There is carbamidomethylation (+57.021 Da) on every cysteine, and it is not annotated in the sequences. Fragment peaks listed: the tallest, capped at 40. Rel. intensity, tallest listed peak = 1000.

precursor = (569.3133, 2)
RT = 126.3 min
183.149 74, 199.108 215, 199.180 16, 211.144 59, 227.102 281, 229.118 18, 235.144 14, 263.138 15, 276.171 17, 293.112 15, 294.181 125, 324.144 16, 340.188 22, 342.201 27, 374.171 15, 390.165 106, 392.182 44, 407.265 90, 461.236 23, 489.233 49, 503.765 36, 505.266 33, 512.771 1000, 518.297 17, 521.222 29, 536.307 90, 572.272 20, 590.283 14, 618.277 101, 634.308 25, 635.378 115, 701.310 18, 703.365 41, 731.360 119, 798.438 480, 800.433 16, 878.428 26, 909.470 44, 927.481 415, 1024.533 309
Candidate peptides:
1) IPEYVELFK, 0.99
Mods: none; Molecular formula: C56H84N10O15; Calculated monoisotopic mass: 1136.6118 Da; Precursor mass error: +0.3 ppm; Matched intensity: 96%; Bonds covered: 7 of 8; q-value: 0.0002; Protein: Cytochrome c peroxidase (cpx, O66533); Neutral mass: 1136.612 Da; Cleavage: one end was not made by the enzyme
Assignments:
183.15 → a2
199.11 → int PE-CO
211.14 → b2
227.10 → int PE
229.12 → int VE
235.14 → int YV-CO
263.14 → int YV
276.17 → y2-H2O
293.11 → int EY
294.18 → y2
340.19 → b3
342.20 → int VEL
374.17 → int EYV-H2O
390.17 → int PEY
392.18 → int EYV
407.27 → y3
489.23 → int PEYV
503.77 → y8-H2O 2+
505.27 → int YVEL
512.77 → y8 2+
518.30 → y4-H2O
521.22 → int EYVE
536.31 → y4
618.28 → int PEYVE
635.38 → y5
703.37 → a6
731.36 → b6
798.44 → y6
909.47 → y7-H2O
927.48 → y7
1024.53 → y8

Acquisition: Species sampled: Aquifex aeolicus. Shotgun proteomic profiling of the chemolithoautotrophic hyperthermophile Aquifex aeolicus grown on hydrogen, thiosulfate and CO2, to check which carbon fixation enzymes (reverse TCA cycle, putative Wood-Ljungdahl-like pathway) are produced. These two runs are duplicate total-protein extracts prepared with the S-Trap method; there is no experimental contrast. Sample conditions: strain: VF5; material: cells; medium: SME mineral medium with thiosulfate under H2/CO2; time: late exponential phase; extract: total protein extract (5% SDS), S-Trap digestion. Protein digestion was performed with trypsin. Peptides were fragmented with HCD and the spectra were recorded on Q Exactive.